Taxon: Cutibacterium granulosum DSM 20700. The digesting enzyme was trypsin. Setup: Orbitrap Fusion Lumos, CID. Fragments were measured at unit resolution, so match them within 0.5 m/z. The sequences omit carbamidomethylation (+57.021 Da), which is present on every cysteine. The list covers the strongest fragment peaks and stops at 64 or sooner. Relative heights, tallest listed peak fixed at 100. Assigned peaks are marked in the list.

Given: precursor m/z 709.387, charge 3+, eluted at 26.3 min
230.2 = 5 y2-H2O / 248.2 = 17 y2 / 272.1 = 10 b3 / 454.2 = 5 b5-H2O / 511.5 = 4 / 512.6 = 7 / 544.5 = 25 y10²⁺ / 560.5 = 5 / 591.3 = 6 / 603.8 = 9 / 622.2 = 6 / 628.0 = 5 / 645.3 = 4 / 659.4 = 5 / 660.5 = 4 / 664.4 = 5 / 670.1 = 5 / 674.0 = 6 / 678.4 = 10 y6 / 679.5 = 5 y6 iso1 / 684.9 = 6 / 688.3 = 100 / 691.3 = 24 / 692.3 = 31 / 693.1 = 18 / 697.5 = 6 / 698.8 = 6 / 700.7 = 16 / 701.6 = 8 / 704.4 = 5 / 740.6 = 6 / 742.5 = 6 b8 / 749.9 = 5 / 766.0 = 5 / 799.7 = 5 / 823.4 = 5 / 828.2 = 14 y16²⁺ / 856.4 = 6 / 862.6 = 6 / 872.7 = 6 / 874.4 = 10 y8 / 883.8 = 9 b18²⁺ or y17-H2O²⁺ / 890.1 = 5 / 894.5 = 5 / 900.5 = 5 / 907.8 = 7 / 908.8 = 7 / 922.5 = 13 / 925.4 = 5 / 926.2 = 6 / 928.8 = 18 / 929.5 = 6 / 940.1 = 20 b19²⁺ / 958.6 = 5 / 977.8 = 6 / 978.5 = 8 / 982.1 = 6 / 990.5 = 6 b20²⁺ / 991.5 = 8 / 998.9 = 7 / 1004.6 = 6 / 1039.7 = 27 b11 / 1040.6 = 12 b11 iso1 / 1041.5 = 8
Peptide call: TAVAEGGRPAEGRPVLM[+15.9949]GITK (prob. 99%)
Mods: oxidation on M17 | Molecular formula: C90H156N28O29S | Matched intensity: 28% | From protein: DNA-directed RNA polymerase subunit beta' (rpoC, A0A9X5LVD1) | Protein positions: 1172-1192 | Neutral mass: 2125.139 Da | Stretches of unproven order: T1-V3, A4-E5, G6-R8, P9-E11, G12-R13, P14-V15, L16-I19